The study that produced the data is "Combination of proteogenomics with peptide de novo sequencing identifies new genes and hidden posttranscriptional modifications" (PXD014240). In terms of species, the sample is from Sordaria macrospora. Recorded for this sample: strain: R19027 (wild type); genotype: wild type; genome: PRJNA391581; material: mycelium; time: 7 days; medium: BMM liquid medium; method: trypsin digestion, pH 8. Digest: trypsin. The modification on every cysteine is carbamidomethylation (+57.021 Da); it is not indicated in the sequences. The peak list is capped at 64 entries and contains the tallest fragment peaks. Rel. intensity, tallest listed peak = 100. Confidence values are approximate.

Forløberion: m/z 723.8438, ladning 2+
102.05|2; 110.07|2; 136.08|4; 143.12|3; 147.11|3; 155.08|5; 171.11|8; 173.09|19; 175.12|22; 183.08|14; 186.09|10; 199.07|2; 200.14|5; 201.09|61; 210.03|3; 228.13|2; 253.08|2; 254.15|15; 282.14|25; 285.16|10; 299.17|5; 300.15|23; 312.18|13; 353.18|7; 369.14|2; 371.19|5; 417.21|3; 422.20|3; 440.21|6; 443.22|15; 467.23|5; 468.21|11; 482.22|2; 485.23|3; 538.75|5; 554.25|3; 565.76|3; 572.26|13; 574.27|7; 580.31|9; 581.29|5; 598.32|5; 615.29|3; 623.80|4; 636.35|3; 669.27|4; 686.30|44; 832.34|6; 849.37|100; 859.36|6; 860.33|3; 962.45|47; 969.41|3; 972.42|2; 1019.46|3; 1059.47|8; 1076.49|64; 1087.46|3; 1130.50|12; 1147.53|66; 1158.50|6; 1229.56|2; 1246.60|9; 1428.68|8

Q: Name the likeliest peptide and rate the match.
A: EAVANLYNEMHR - 0.99

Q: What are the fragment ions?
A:
mz,ion
102.05,a1
110.07,imm H
136.08,imm Y
143.12,internal AV-CO
171.11,internal AV
173.09,a2
175.12,y1
183.08,b2-H2O
186.09,internal AN
200.14,internal NL-CO
201.09,b2
228.13,internal NL
282.14,b3-H2O
285.16,internal VAN
299.17,internal ANL
300.15,b3
312.18,y2
353.18,b4-H2O
371.19,b4
443.22,y3
467.23,b5-H2O
468.21,b5-NH3
485.23,b5
538.75,y8 2+
554.25,y4-H2O
565.76,y9-NH3 2+
572.26,y4
574.27,y9 2+
580.31,b6-H2O
581.29,b6-NH3
598.32,b6
615.29,y10-NH3 2+
623.80,y10 2+
669.27,y5-NH3
686.30,y5
832.34,y6-NH3
849.37,y6
962.45,y7
1059.47,y8-NH3
1076.49,y8
1130.50,y9-NH3
1147.53,y9
1229.56,y10-NH3
1246.60,y10

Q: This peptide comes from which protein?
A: Aminotransferase class I/classII large domain-containing protein (SMACR_07234, A0A8S8ZL35), residues 137 to 148.

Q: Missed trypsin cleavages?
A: No site was missed.

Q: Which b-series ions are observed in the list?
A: b2, b3, b4, b5 and b6.

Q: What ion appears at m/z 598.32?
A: Assignment for m/z 598.32: b6, i.e. the first 6 residues (EAVANL), charge 1+.